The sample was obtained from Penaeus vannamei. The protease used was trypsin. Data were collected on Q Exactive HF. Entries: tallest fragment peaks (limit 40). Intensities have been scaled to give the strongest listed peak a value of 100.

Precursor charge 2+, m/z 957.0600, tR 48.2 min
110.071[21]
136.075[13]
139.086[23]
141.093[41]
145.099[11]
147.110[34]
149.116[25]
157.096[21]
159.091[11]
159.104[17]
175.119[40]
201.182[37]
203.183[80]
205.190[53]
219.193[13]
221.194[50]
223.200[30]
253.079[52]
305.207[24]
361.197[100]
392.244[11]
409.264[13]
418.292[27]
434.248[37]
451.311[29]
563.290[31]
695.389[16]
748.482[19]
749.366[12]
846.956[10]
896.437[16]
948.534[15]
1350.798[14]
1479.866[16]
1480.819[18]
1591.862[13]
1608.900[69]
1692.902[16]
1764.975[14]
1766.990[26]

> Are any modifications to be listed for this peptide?
Yes - an iTRAQ 8-plex tag on the N-terminus and an iTRAQ 8-plex tag on K10.

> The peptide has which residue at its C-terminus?
The residue is lysine (K).

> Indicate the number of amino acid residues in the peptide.
10 residues long.

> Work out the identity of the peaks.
[(159.09, "W immonium"), (305.21, "tag ion"), (434.25, "b1"), (451.31, "y1"), (563.29, "b2"), (748.48, "y4"), (749.37, "b3"), (896.44, "b4"), (948.53, "precursor-NH3++"), (1350.80, "y8")]

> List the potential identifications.
[iTRAQ8plex]-EEWFLRPLSK[iTRAQ8plex]
Est. probability: 0.99

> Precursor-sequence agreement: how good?
Error +1.2 ppm vs. calculated m/z 957.0589.

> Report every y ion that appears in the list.
y1, y4 and y8.